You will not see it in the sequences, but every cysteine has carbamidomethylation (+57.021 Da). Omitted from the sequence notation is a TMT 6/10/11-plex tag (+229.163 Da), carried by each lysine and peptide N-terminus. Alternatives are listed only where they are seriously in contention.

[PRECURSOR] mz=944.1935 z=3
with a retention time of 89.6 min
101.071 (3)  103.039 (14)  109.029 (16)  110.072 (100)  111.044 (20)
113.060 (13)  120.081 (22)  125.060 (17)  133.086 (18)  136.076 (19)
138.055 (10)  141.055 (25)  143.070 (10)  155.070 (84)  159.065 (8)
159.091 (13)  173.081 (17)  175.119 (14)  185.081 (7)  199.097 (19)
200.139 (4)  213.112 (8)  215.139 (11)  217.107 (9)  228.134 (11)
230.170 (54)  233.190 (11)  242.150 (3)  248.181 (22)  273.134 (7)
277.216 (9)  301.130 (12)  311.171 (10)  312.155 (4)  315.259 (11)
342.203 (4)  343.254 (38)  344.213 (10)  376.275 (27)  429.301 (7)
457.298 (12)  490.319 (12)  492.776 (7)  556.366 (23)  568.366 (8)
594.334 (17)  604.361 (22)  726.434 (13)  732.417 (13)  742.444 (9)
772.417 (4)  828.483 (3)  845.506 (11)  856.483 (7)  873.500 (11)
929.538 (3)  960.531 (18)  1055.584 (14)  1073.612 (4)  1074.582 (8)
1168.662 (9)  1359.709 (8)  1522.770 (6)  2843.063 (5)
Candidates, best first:
#1 IPQGTFSNLENLTLLDLQNNK (confidence 99%)
Modifications: only the fixed ones | Mass error: -2.0 ppm | Explained intensity: 30% | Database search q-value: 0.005 | Protein's organism: Homo sapiens | Precursor neutral mass: 2829.559 Da
Peak identities:
230.170	tag ion
343.254	b1
376.275	y1
120.081	immonium F
604.361	y3
960.531	b7
732.417	y4
726.434	b5
490.319	y2
873.500	b6
315.259	a1
845.506	y5
1074.582	b8
568.366	b3
856.483	b6-NH3
342.203	int LLD
1073.612	y7
101.071	immonium Q
828.483	y5-NH3

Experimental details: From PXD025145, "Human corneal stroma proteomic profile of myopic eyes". Organism: Homo sapiens. Conditions of this sample: run type: fraction series; material: corneal stroma tissue (surgical lenticule); clinical group: myopia; tmt channels: low myopia (3 pools) and high myopia (3 pools); fraction: fraction 14. The protein sample was treated with trypsin for digestion. Measured on Q Exactive (HCD).